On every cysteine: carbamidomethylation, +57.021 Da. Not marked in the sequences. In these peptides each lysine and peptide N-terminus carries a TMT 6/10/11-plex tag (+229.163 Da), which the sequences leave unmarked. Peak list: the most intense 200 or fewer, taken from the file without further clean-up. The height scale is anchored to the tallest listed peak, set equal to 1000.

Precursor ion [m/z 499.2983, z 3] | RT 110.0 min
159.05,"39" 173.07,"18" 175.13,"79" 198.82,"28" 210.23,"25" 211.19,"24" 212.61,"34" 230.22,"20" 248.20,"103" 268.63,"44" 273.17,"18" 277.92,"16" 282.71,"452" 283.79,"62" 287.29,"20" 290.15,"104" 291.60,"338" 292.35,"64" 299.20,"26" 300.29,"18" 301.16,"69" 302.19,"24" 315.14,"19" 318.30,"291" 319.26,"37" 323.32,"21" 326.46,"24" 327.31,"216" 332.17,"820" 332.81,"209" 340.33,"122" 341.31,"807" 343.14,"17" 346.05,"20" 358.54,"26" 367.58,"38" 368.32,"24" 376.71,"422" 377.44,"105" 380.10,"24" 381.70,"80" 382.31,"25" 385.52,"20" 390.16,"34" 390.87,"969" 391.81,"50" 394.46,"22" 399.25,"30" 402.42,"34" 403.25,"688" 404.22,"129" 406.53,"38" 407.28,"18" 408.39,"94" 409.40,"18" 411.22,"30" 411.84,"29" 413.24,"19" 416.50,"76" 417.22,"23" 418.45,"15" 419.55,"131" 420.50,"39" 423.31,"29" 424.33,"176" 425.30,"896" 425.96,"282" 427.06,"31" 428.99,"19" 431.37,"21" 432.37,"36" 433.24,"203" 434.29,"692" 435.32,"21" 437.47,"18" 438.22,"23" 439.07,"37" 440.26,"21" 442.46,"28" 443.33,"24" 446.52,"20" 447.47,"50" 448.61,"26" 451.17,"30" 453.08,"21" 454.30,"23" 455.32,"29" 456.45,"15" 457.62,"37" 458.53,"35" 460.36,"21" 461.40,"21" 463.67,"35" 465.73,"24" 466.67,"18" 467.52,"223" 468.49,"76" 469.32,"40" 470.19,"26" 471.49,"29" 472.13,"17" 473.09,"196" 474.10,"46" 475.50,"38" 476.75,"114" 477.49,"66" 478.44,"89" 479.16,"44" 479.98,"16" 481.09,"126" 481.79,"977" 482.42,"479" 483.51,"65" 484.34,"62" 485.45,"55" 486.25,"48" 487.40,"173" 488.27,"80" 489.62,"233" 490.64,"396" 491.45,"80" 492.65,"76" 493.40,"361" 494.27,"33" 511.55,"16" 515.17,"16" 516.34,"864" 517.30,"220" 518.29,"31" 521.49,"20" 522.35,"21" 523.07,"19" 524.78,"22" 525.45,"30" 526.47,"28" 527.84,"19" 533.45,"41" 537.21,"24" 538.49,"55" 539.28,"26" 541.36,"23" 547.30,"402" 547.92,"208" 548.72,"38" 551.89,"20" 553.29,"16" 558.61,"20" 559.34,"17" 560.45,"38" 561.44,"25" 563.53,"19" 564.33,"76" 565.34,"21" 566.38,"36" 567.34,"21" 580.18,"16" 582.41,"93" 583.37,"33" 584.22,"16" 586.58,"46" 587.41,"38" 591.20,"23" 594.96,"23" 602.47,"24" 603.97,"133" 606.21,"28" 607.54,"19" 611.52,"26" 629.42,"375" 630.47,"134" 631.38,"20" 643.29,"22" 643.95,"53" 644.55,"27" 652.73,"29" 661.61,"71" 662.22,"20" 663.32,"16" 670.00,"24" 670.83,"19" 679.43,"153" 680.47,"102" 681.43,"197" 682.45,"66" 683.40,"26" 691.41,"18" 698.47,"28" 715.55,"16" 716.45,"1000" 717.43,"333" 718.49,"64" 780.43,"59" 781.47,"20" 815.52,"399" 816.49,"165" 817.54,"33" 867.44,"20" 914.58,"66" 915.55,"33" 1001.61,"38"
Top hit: GHASVVSLLIDR (prob. 0.99)
Monoisotopic mass: 1494.8721 Da | Precursor mass error: +0.6 ppm | Share of listed intensity explained: 54% | Bond coverage: 11 of 11 | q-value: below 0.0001 | Protein match: Ankyrin repeat domain-containing protein 50 (ANKRD50, Q9ULJ7) | Location: 726-737 | Measured neutral mass: 1494.873 Da
Ion assignments: 716.45 y6, 481.79 b8-H2O(2+), 390.87 b6(2+), 425.30 b7-H2O(2+), 516.34 y4, 341.31 b5(2+), 434.29 b7(2+), 403.25 y3, 547.30 b9(2+), 815.52 y7, 490.64 b8(2+), 629.42 y5, 493.40 parent-H2O(3+), 291.60 b4(2+), 717.43 y6 iso1, 517.30 y4 iso1, 681.43 b5, 424.33 b2, 816.49 y7 iso1, 630.47 y5 iso1, 603.97 b10(2+), 404.22 y3 iso1, 290.15 y2, 248.20 b3(2+), 408.39 y7(2+), 582.41 b4, 175.13 y1, 914.58 y8, 682.45 b5 iso1, 780.43 b6, 1001.61 y9, 915.55 y8 iso1, 583.37 b4 iso1, 287.29 b1, 781.47 b6 iso1

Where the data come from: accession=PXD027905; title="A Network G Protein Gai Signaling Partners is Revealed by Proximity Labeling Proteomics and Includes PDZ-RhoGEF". Taxon: Homo sapiens. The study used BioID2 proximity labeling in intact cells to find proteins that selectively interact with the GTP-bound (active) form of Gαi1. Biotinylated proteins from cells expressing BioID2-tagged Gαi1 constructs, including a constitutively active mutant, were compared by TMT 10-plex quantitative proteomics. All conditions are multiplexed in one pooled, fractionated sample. Protein cleavage by trypsin. The fragmentation method was CID, and the measurements were made on Orbitrap Fusion. MS2 resolution: low (0.5 m/z tolerance).